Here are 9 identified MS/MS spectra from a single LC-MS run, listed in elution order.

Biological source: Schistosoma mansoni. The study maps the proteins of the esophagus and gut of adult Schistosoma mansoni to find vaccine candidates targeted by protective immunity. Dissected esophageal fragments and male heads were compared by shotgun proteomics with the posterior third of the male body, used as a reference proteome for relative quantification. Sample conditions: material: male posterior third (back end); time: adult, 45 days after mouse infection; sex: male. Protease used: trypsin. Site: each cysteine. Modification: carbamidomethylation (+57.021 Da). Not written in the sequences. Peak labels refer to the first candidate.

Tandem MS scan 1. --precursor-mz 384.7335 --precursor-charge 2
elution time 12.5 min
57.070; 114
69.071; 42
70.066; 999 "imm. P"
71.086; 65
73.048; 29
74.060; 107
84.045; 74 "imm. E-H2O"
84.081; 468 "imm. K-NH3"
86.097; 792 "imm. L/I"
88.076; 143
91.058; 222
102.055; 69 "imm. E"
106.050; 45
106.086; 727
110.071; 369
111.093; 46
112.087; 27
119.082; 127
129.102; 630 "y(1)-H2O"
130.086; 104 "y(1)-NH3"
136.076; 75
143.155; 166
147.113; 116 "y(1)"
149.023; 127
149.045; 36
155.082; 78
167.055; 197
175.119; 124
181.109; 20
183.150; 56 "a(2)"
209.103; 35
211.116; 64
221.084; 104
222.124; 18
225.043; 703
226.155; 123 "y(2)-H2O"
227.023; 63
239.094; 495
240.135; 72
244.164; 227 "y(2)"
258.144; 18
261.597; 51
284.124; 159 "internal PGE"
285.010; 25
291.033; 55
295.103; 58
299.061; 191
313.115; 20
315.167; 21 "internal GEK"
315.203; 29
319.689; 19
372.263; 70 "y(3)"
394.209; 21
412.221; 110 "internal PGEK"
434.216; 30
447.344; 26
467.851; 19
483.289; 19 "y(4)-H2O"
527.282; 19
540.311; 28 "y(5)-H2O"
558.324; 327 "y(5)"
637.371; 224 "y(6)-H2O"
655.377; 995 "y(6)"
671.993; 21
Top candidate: LPGEKPK (prob. 0.99)
Calculated mass: 767.4541 Da | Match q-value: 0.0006 | Residues whose order the peaks leave open: G3-E4

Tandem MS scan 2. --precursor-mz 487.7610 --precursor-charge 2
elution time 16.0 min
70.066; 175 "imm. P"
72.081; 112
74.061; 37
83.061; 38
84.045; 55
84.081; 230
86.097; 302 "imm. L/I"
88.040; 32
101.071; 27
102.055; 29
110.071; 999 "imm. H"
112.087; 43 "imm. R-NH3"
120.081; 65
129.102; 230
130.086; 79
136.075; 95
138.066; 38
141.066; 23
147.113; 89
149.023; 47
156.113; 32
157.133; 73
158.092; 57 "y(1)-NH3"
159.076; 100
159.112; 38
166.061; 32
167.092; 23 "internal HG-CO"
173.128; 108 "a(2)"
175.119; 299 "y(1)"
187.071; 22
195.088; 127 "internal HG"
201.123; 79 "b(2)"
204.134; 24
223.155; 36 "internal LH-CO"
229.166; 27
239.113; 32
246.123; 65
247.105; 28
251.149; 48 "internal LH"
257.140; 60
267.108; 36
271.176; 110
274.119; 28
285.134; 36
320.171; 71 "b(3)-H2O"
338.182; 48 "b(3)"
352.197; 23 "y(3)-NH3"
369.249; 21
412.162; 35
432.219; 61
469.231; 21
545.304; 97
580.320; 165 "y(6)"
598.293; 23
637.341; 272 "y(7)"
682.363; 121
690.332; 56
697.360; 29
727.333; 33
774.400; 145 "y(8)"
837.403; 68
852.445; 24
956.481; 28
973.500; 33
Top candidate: SLHGPGGPPR (prob. 0.90)
Calculated mass: 973.5094 Da | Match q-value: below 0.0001 | Residues whose order the peaks leave open: S1-L2, P5-P9

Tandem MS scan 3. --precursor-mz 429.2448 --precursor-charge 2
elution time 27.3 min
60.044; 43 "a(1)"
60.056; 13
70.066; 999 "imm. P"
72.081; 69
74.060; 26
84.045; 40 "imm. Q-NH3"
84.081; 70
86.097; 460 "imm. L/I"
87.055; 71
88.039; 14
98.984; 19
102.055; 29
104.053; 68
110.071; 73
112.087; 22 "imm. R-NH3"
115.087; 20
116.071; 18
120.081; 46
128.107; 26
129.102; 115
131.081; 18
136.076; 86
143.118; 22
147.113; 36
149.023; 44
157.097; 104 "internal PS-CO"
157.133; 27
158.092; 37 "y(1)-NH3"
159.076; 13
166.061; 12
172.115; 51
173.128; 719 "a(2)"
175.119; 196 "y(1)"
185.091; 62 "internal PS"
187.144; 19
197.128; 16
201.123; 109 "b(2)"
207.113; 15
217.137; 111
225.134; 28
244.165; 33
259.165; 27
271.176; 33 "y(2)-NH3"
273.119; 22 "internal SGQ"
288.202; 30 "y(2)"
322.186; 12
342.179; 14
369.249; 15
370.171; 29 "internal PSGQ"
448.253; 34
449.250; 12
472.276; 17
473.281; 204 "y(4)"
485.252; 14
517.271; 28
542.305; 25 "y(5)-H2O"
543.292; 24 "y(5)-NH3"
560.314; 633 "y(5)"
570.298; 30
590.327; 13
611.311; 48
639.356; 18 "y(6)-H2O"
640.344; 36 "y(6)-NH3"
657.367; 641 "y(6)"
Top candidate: SLPSGQLR (prob. 0.99)
Calculated mass: 856.4767 Da | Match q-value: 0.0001 | Residues whose order the peaks leave open: S1-L2, G5-Q6

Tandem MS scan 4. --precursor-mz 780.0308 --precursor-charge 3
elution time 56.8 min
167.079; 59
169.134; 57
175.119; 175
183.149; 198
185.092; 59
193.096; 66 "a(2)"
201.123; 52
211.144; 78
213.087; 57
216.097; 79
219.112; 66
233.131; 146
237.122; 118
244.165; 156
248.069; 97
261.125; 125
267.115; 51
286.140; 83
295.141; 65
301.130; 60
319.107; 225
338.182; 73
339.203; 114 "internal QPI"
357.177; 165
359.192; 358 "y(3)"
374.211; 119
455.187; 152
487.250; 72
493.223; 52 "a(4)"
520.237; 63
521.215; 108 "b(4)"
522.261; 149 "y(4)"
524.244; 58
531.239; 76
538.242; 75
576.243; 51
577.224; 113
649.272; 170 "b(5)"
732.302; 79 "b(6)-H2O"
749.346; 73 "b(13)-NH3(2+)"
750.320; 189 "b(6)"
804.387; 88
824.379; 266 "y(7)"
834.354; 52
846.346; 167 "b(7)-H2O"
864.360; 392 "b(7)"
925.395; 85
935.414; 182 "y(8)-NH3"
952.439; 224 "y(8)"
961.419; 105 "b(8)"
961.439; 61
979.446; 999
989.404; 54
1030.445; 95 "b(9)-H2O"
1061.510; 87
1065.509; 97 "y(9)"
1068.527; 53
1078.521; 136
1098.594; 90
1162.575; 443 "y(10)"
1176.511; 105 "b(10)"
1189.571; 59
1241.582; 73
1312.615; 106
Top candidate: GYYHQTNPSQPIQSTNYPDK (prob. 0.99)
Calculated mass: 2337.0662 Da | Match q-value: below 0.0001 | Residues whose order the peaks leave open: G1-H4, S9-Q10, S14-N16, P18-K20

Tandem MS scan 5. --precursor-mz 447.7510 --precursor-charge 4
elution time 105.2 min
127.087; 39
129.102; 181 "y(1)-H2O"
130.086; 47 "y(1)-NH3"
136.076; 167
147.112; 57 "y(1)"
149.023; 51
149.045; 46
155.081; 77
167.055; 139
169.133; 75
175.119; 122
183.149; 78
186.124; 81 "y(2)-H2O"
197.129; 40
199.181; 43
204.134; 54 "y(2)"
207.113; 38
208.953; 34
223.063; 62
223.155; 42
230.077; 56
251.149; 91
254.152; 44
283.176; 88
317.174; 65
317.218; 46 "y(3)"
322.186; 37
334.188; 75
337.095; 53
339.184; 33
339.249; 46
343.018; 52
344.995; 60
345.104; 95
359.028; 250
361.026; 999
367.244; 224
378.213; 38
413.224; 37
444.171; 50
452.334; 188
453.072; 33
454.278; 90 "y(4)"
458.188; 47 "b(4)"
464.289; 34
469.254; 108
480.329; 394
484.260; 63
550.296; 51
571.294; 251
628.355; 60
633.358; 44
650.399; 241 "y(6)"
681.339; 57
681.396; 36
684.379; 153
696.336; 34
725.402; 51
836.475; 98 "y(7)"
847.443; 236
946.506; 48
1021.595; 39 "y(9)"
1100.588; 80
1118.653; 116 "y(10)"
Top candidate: INDDVIPGKWPVHLGK (prob. 0.90)
Calculated mass: 1786.9730 Da | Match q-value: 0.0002 | Residues whose order the peaks leave open: I1-D4, V5-I6, G8-K9, P11-V12
Another precursor seems to contribute: RPLIPIGPVYLSATHR, charge 4, m/z 448.27; its peaks: y(1) 175.119, b(3) 367.244, y(3) 413.224, b(4) 480.329, y(4) 484.260, y(5) 571.294, y(6) 684.379, y(7) 847.443, y(8) 946.506, y(10) 1100.588

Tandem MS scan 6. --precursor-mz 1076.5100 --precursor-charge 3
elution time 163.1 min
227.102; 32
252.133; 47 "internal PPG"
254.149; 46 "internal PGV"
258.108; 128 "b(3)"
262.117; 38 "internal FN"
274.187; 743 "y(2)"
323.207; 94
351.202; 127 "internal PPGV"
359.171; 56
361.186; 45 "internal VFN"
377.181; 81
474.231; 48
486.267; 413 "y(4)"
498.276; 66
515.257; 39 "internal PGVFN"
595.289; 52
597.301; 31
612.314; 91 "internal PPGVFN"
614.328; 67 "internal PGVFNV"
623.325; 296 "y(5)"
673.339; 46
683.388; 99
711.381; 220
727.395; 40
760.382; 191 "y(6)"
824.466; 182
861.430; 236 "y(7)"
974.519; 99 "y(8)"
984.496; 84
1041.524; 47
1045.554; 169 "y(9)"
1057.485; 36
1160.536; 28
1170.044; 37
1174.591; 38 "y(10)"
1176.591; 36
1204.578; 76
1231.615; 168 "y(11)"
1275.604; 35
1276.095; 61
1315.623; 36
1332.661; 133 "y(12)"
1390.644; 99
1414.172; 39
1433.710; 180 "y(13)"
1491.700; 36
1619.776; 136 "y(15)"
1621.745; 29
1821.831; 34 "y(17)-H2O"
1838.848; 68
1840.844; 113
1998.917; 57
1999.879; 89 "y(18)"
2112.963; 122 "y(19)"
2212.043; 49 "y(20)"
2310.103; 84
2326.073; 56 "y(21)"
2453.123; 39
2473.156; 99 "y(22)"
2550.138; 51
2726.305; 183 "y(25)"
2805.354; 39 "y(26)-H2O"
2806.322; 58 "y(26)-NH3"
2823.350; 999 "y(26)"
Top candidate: EAGFPPGVFNVICGYGETTGEALTHHPDVR (prob. 0.99)
Calculated mass: 3226.5142 Da | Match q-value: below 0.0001 | Residues whose order the peaks leave open: E1-G3, P6-V8, C13-Y15, G16-E17, P27-D28, V29-R30

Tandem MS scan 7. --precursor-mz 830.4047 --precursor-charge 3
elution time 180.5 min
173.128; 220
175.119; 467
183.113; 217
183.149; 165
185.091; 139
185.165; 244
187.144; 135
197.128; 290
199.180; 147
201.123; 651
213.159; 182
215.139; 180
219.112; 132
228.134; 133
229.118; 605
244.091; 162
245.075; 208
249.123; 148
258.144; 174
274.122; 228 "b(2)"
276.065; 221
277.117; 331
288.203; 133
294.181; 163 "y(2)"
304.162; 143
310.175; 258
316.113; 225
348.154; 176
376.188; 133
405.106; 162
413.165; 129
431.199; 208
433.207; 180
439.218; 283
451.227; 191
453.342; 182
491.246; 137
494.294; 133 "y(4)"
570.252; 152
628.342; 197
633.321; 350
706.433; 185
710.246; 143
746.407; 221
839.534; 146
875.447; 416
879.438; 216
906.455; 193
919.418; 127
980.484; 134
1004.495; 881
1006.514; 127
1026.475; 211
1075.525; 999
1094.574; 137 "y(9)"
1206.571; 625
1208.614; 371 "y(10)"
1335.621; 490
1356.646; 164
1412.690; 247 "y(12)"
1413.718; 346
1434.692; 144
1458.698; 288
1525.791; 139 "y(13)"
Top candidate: LCDEAFEVLGFNDDEKLSLFK (prob. 0.90)
Calculated mass: 2488.1832 Da | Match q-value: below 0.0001 | Residues whose order the peaks leave open: L1-C2, D3-V8, G10-F11, D13-L17, S18-L19, F20-K21

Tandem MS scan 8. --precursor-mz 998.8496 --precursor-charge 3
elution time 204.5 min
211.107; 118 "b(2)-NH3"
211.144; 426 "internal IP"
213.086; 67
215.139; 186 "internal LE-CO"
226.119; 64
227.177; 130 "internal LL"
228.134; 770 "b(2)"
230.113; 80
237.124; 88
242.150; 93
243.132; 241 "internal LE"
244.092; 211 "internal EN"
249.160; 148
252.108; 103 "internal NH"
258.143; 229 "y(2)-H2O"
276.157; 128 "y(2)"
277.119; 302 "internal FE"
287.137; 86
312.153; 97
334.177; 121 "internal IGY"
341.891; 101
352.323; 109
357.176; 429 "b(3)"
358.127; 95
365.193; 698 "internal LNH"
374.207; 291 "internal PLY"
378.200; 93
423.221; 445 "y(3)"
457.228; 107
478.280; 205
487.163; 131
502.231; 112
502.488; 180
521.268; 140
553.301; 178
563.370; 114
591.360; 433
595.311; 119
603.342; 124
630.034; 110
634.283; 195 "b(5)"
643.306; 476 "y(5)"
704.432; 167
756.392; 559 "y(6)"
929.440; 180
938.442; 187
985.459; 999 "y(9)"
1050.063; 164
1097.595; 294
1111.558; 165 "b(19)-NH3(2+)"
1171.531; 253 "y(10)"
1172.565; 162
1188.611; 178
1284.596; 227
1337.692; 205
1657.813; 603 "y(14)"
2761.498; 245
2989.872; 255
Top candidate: NLENYLLLNHIPLYLWGGDIGYFEK (prob. 0.90)
Calculated mass: 2993.5327 Da | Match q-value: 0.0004 | Residues whose order the peaks leave open: N1-L2, N4-Y5, L6-I11, P12-L15, G17-D19, G21-Y22, E24-K25

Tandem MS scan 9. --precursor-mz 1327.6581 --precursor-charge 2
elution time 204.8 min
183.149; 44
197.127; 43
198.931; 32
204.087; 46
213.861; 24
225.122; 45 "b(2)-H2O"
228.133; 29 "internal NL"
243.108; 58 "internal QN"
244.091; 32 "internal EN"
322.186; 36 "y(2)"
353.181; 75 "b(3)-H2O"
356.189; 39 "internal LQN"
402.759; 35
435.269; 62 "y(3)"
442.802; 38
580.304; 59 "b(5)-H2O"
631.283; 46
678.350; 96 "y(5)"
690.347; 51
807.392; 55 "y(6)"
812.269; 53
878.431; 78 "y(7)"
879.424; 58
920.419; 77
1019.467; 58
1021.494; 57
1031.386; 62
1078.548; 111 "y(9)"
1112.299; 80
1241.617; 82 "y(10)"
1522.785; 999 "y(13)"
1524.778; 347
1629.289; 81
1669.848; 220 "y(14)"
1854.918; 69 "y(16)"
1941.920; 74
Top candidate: ELQNLDSNAFPALYSLAENELFR (prob. 0.90)
Calculated mass: 2653.3024 Da | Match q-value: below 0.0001 | Residues whose order the peaks leave open: E1-S7, N8-A9, P11-L13, S15-L16, N19-E20, F22-R23